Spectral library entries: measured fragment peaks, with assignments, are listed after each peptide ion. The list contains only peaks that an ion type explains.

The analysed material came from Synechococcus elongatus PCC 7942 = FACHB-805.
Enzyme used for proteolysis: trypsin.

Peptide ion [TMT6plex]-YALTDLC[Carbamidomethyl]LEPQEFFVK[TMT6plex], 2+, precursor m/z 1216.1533
[
{120.081, 0.09} imm F
{136.076, 0.06} imm Y
{226.119, 0.14} int(PQ)
{230.170, 1.00} intact tag
{355.161, 0.17} int(EPQ)
{365.239, 0.15} a1+
{376.276, 0.56} y1+
{393.234, 0.37} b1+
{436.276, 0.10} a2+
{464.271, 0.47} b2+
{475.345, 0.23} y2+
{502.231, 0.09} int(DLC[Carbamidomethyl]L)
{549.361, 0.07} a3+
{577.355, 0.30} b3+
{622.413, 0.21} y3+
{649.298, 0.05} int(PQEFF)
{678.403, 0.13} b4+
{769.482, 0.18} y4+
{793.430, 0.65} b5+
{898.526, 0.09} y5+
{906.514, 0.18} b6+
{1038.550, 0.10} a7+
{1066.545, 0.25} b7+
{1123.636, 0.42} y7+
{1179.627, 0.11} b8+
{1252.679, 0.06} y8+
{1308.671, 0.25} b9+
{1309.676, 0.26} b9+ isotope
]
P(correct): 99%

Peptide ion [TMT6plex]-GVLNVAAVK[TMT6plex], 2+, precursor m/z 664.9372
[
{230.170, 1.00} intact tag
{287.192, 0.16} b1+
{358.265, 0.17} a2+
{376.276, 0.35} y1+
{386.260, 0.27} b2+
{475.344, 0.15} y2+
{499.345, 0.13} b3+
{546.381, 0.15} y3+
{613.387, 0.34} b4+
{617.418, 0.22} y4+
{656.424, 0.08} parent-NH3++
{684.460, 0.09} a5+
{712.455, 0.19} b5+
{716.485, 0.11} y5+
{783.493, 0.17} b6+
{830.531, 0.09} y6+
{854.529, 0.16} b7+
{943.613, 0.10} y7+
{953.600, 0.09} b8+
]
P(correct): 99%

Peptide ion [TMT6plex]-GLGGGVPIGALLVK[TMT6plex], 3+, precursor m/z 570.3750
[
{183.149, 0.26} int(PI-CO)
{211.144, 0.10} int(PI)
{230.170, 0.37} intact tag
{242.150, 0.05} int(IGA)
{268.166, 0.40} int(PIG)
{339.203, 0.11} int(PIGA)
{376.276, 0.47} y1+
{457.299, 0.05} b3+
{475.344, 0.57} y2+
{514.319, 0.05} b4+
{588.429, 0.32} y3+
{642.414, 0.29} a6+
{670.409, 1.00} b6+
{701.513, 0.09} y4+
{829.571, 0.11} y6+
{937.567, 0.08} b9+
{1008.606, 0.11} b10+
]
P(correct): 99%

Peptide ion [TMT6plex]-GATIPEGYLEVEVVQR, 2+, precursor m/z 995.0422
[
{136.076, 0.18} imm Y
{175.119, 0.36} y1+
{230.170, 0.73} intact tag
{259.197, 0.07} a1+
{284.124, 0.08} int(PEG)
{286.150, 0.09} y2-NH3+
{287.192, 0.18} b1+
{303.178, 0.07} y2+
{330.234, 0.21} a2+
{358.229, 0.32} b2+
{431.281, 0.21} a3+
{441.266, 0.13} b3-H2O+
{447.188, 0.07} int(PEGY)
{459.277, 1.00} b3+
{501.314, 0.20} y4+
{544.365, 0.32} a4+
{554.349, 0.10} b4-H2O+
{572.361, 0.61} b4+
{689.315, 0.11} int(PEGYLE)
{729.425, 0.13} y6+
{798.455, 0.08} b6+
{855.476, 0.09} b7+
{1018.540, 0.13} b8+
{1191.637, 0.16} y10+
{1192.642, 0.16} y10+ isotope
{1417.732, 0.62} y12+
{1418.736, 0.97} y12+ isotope
]
P(correct): 99%

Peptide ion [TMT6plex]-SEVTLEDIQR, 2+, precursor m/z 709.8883
[
{158.093, 0.12} y1-NH3+
{175.119, 0.70} y1+
{230.170, 1.00} intact tag
{286.151, 0.16} y2-NH3+
{289.207, 0.09} a1+
{303.177, 0.07} y2+
{317.203, 0.19} b1+
{416.262, 0.79} y3+
{418.250, 0.13} a2+
{446.245, 0.31} b2+
{517.318, 0.09} a3+
{531.289, 0.16} y4+
{545.313, 0.24} b3+
{628.350, 0.08} b4-H2O+
{646.361, 0.40} b4+
{700.882, 0.10} parent-H2O++
{759.445, 0.22} b5+
{874.464, 0.17} y7+
{888.489, 0.14} b6+
{973.531, 0.18} y8+
{1003.515, 0.85} b7+
{1102.573, 0.07} y9+
]
P(correct): 99%